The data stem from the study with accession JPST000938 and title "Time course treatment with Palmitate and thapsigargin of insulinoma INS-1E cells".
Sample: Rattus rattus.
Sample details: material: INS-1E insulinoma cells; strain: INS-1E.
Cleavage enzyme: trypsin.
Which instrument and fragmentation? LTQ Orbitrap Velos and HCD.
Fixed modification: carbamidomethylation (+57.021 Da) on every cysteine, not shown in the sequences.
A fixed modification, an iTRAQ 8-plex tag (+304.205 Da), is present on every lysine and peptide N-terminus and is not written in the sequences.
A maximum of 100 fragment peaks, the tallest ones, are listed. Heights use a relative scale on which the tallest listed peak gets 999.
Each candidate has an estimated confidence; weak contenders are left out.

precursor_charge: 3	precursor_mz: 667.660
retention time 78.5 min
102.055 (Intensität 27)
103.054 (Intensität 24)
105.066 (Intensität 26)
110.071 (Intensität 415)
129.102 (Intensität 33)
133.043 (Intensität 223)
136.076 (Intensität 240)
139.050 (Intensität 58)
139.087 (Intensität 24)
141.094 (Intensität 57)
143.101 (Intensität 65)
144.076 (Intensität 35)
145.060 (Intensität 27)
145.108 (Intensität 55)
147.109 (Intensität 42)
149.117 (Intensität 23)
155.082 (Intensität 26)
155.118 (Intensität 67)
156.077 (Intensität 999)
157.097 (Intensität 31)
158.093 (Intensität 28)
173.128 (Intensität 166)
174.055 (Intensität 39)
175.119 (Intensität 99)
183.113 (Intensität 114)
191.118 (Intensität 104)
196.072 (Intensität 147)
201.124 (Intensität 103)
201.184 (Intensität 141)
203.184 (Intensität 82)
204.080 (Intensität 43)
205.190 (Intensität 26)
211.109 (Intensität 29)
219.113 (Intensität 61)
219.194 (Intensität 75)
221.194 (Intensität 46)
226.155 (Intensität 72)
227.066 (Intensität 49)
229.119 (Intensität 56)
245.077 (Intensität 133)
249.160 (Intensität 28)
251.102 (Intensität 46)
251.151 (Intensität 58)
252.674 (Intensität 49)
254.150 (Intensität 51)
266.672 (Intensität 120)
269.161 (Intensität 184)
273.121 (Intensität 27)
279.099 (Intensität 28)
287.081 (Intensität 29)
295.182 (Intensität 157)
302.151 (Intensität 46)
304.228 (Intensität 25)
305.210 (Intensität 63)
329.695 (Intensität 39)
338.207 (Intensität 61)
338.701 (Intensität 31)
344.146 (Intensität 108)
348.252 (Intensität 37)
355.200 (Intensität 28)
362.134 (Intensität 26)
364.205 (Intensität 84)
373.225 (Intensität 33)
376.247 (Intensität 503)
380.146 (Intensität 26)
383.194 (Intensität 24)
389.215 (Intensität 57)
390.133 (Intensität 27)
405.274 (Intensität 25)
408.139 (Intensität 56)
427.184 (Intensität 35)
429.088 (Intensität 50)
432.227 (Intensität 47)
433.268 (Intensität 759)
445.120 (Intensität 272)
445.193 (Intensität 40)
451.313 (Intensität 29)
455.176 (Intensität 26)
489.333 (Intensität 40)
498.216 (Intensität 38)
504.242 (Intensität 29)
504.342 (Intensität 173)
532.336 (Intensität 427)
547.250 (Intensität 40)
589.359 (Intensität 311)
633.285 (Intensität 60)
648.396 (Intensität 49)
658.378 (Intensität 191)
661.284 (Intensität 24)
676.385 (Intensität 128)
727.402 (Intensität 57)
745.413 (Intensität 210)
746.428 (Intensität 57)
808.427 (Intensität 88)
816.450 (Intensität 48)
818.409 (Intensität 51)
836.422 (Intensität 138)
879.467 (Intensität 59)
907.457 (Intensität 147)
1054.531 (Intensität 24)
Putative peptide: AGVGSCAFATVEDYLH
Reliability: firm
Share of listed intensity explained: 67% | Bonds covered: 12 of 15 | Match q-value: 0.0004 | Precursor neutral mass: 1999.958 Da
Peak identities:
- y1, 156.077
- b2, 433.268
- b1, 376.247
- b3, 532.336
- H immonium, 110.071
- b4, 589.359
- Y immonium, 136.076
- C(cam) immonium, 133.043
- b5-H2O, 658.378
- y2, 269.161
- a3, 504.342
- int(TV-CO), 173.128
- b7, 907.457
- b6, 836.422
- int(ED), 245.077
- b5, 676.385
- int(TV-H2O), 183.113
- int(VED), 344.146
- int(AF-CO), 191.118
- int(TV), 201.124
- a6, 808.427
- intact tag, 305.210
- int(AF), 219.113
- a7, 879.467
- y2-H2O, 251.151
- int(VE), 229.119
- int(EDY), 408.139
- b6-H2O, 818.409
- a5, 648.396
- int(ED-H2O), 227.066
- y3, 432.227
- int(DY-CO), 251.102
- int(TVED), 445.193
- y4, 547.250
- a1, 348.252
- int(GV-CO), 129.102
- int(GV), 157.097
- int(VE-H2O), 211.109
- int(DY), 279.099
- E immonium, 102.055
- int(GS), 145.060
- int(EDY-H2O), 390.133
- a2, 405.274
- b8, 1054.531